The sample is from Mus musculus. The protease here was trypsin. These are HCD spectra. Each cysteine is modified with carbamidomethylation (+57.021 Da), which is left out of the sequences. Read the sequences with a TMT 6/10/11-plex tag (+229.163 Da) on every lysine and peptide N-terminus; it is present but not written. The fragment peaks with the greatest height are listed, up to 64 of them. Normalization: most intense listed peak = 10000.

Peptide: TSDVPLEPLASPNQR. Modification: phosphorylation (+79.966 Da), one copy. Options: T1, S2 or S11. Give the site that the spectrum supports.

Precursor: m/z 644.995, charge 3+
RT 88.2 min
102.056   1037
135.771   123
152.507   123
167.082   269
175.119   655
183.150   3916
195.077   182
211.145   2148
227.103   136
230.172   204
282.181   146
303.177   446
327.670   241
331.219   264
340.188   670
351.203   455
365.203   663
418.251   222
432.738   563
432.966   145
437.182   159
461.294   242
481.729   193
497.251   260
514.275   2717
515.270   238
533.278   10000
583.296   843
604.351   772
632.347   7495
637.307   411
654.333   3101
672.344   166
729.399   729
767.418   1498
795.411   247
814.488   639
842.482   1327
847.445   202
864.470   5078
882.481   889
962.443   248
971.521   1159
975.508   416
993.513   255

Localization to S11 is in line with b3 at 533.278, b4 at 632.347 and b6 at 842.482; localization to S2 is not. A modification at S11 accounts for b3 at 533.278, b4 at 632.347 and b6 at 842.482, whereas one at T1 does not. The modification resides on S11; written in full, TSDVPLEPLAS[+79.9663]PNQR.

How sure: 99%
Annotated peaks: 102.056 [Imm-E], 175.119 [y1], 183.150 [int. PL-CO], 211.145 [int. PL], 227.103 [int. EP], 230.172 [intact tag], 282.181 [int. PLA], 303.177 [y2], 327.670 [y6-H3PO4++], 331.219 [b1], 340.188 [int. PLE], 418.251 [b2], 432.738 [y8-H3PO4++], 481.729 [y8++], 497.251 [y4-NH3], 514.275 [y4], 515.270 [b3-H2O], 533.278 [b3], 583.296 [y5-H3PO4], 604.351 [a4], 632.347 [b4], 654.333 [y6-H3PO4], 729.399 [b5], 767.418 [y7-H3PO4], 814.488 [a6], 842.482 [b6], 864.470 [y8-H3PO4], 962.443 [y8], 971.521 [b7], 993.513 [y9-H3PO4]